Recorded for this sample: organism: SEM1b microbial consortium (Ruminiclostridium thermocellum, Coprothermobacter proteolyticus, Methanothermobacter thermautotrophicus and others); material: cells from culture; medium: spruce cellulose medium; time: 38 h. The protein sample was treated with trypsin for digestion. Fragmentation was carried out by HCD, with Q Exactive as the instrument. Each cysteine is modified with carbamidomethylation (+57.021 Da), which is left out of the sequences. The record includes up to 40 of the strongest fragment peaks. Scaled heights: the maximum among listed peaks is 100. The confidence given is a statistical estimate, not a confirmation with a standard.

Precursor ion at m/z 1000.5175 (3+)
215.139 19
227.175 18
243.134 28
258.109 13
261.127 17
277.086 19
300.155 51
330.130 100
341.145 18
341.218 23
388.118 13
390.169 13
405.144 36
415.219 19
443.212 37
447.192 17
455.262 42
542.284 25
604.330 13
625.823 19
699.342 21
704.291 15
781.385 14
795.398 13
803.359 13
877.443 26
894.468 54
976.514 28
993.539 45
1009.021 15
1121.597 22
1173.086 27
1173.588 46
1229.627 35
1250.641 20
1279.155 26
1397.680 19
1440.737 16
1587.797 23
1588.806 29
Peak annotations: 300.16 internal DLA; 330.13 b3+; 415.22 a4+; 443.21 b4+; 542.28 b5+; 604.33 y6+; 894.47 y17++; 1009.02 y19++; 1173.09 y22++; 1173.59 y22++ M+1; 1229.63 y23++; 1279.16 y24++; 1440.74 y14+; 1587.80 y15+; 1588.81 y15+ M+1
Best candidate: AEEIVLNDVTQTVFSHDLAEALSEAAVK
Estimated confidence: strong
PTMs: none
Theoretical neutral mass: 2998.5135 Da
Explained intensity: 49%
From protein: Alanine racemase (Cthe_2697, A3DIW7)
Organism: Acetivibrio thermocellus
Observed mass: 2998.531 Da
Order taken from the database: A1-E3, N7-V9, T10-Q11, T12-V13, S15-L22, S23-K28